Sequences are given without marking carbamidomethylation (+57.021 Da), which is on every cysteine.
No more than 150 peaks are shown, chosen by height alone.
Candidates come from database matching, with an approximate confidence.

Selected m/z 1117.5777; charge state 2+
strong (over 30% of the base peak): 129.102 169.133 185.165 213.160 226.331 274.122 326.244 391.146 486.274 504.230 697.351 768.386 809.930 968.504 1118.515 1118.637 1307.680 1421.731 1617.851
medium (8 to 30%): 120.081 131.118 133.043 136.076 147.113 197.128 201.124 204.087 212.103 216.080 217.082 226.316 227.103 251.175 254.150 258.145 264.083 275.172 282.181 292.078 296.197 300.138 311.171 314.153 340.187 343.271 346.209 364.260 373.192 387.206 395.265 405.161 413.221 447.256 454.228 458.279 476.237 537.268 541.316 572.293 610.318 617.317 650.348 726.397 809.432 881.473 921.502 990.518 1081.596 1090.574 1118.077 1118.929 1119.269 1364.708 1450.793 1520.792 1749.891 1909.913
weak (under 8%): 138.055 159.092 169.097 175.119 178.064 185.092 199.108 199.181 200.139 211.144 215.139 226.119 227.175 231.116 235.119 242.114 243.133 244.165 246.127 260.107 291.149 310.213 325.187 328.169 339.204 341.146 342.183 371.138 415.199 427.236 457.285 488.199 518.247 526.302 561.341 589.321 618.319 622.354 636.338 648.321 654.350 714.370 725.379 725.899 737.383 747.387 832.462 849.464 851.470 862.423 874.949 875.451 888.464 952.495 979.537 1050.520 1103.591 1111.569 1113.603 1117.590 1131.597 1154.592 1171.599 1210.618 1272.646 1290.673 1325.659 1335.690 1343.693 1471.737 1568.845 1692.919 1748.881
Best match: VLICMPVGGPELSLASYTAQK [0.99]
PTMs: only the fixed ones
Chemical formula: C99H164N24O30S2
Monoisotopic mass: 2233.1487 Da
Error: -3.5 ppm
Cleavages seen: 19 of 20
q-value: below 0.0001
From protein: Phosphatase and actin regulator (Phactr1, A0A8I5XW51)
Location: 314-334
Order not fixed by the main ion series: V1-L2
Assignments: 129.102: y1-18 | 133.043: imm(C(cam)) | 136.076: imm(Y) | 147.113: y1 | 169.133: internal PV-28 | 185.165: a2 | 197.128: internal PV | 199.108: internal PE-28 | 199.181: internal LI-28 | 201.124: internal LS | 212.103: internal GGP | 213.160: b2 | 215.139: internal EL-28 | 227.103: internal PE | 227.175: internal LI | 243.133: internal EL | 246.127: internal IC-28 | 254.150: internal PVG | 258.145: y2-17 | 264.083: internal CM-28 | 274.122: internal IC | 275.172: y2 | 292.078: internal CM | 311.171: internal PVGG | 326.244: b3 | 328.169: internal MPV | 340.187: internal PEL | 341.146: internal GGPE | 346.209: y3 | 387.206: internal LIC | 405.161: internal ICM | 447.256: y4 | 458.279: a4 | 486.274: b4 | 488.199: internal CMPV | 518.247: internal LICM | 537.268: internal PVGGPE | 589.321: a5 | 610.318: y5 | 617.317: b5 | 618.319: b5 iso1 | 654.350: y12^2 | 697.351: y6 | 714.370: b6 | 768.386: y7 | 809.432: y16^2 | 809.930: y16^2 iso1 | 874.949: y17^2 | 875.451: y17^2 iso1 | 881.473: y8 | 968.504: y9 | 1081.596: y10 | 1210.618: y11 | 1290.673: y12-17 | 1307.680: y12 | 1335.690: b13-18 | 1364.708: y13 | 1421.731: y14 | 1520.792: y15 | 1617.851: y16 | 1748.881: y17

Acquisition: The sample was obtained from Rattus norvegicus. Conditions of this sample: strain: Brown Norway; material: visual cortex; treatment: orchiectomy. The peptides result from digestion with trypsin. Instrument: Orbitrap Exploris 480.